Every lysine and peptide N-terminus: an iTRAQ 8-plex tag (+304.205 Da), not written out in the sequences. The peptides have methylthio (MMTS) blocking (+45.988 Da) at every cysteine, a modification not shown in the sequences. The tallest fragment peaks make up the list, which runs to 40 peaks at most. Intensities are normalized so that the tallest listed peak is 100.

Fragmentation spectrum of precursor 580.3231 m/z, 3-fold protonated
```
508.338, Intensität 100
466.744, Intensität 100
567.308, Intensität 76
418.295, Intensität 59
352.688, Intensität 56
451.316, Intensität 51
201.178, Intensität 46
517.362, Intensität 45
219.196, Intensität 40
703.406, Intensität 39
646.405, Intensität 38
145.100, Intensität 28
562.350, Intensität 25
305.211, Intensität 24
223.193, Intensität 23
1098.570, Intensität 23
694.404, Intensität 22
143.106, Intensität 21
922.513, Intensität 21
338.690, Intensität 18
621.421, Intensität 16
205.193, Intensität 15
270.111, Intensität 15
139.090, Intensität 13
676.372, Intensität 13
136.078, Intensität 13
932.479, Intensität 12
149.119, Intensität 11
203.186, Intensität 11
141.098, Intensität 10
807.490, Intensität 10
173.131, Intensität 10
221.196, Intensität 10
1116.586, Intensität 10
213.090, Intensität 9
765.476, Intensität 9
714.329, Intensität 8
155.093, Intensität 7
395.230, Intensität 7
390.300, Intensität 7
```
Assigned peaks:
y1+: 451.316
y3+: 694.404
y4+: 807.490
y5+: 922.513
b2+: 567.308
b3++: 352.688
b5+: 932.479
b5++: 466.744
y2-H2O+: 562.350
a3+: 676.372
whole tag: 305.211
Peptide matches:
#1 FDHIDINEK 99%
Mods: only the fixed ones
Formula: C64[13C]14H123N19[15N]2O23
Intensity explained: 38%
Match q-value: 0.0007
Stretches of unproven order: F1-D2, N7-E8

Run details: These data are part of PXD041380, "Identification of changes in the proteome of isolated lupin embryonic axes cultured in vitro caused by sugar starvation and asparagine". The study's record names Lupinus albus and Lupinus mutabilis. The sample: material: embryonic axes; time: 96 h in vitro culture; medium: Heller medium. Proteins were digested with trypsin. MS/MS acquired on Q Exactive.